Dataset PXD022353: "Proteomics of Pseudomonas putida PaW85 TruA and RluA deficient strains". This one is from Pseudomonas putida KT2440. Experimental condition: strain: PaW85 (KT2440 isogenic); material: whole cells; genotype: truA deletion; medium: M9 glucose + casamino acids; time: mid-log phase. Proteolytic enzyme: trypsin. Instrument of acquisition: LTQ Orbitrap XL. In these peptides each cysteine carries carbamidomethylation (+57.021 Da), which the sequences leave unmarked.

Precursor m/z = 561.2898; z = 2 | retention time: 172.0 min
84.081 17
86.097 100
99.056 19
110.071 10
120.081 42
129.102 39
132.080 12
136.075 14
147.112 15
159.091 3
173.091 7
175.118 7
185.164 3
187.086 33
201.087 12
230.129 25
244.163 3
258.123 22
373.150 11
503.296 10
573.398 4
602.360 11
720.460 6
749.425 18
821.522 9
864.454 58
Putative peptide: AWDFVQLSR
Match probability: 99%
Modified residues: none; Mass error: -1.3 ppm; From protein: 4-hydroxybenzoate octaprenyltransferase (ubiA, Q88C65); Location: 16-24; Species: Pseudomonas putida
Peak annotations:
84.081 17 none
86.097 100 imm L/I
99.056 19 none
110.071 10 none
120.081 42 imm F
129.102 39 none
132.080 12 none
136.075 14 none
147.112 15 none
159.091 3 imm W
173.091 7 none
175.118 7 y1
185.164 3 none
187.086 33 none
201.087 12 none
230.129 25 a2
244.163 3 none
258.123 22 b2
373.150 11 b3
503.296 10 y4
573.398 4 none
602.360 11 y5
720.460 6 none
749.425 18 y6
821.522 9 none
864.454 58 y7